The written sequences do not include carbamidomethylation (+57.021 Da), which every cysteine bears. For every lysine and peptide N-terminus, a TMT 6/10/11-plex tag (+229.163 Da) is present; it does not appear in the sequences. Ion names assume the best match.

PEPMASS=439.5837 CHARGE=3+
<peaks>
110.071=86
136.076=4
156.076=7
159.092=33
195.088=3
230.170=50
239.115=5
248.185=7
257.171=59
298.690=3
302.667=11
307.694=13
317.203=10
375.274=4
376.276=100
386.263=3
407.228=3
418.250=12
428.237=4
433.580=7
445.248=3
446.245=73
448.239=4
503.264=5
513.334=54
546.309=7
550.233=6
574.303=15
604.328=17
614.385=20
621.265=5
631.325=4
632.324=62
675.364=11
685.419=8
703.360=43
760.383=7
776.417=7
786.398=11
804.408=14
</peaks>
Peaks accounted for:
110.07,immonium H
159.09,immonium W
230.17,cleaved tag
239.12,int TH
257.17,y2++
298.69,y3-H2O++
307.69,y3++
317.20,b1
376.28,y1
418.25,a2
428.24,b2-H2O
433.58,precursor-H2O+++
446.25,b2
513.33,y2
604.33,a3
614.39,y3
632.32,b3
675.36,a4
685.42,y4
703.36,b4
776.42,a5
786.40,b5-H2O
804.41,b5
Best match: SEWATHK (confidence 0.99)
Modified residues: only the fixed ones | Formula: C54[13C]8H95N13[15N]2O16 | Error: +0.2 ppm | Backbone bonds with an ion: 6 of 6 | Source protein: Interleukin-6 receptor subunit beta (IL6ST, P40189) | Species: Homo sapiens | Observed mass: 1315.729 Da

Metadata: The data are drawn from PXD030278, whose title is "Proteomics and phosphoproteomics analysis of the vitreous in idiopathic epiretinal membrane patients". Derived from Homo sapiens. Sample details: material: vitreous humor. Proteins were proteolysed with trypsin. The peptide ions were fragmented by HCD; the mass spectrometer was Orbitrap Exploris 480.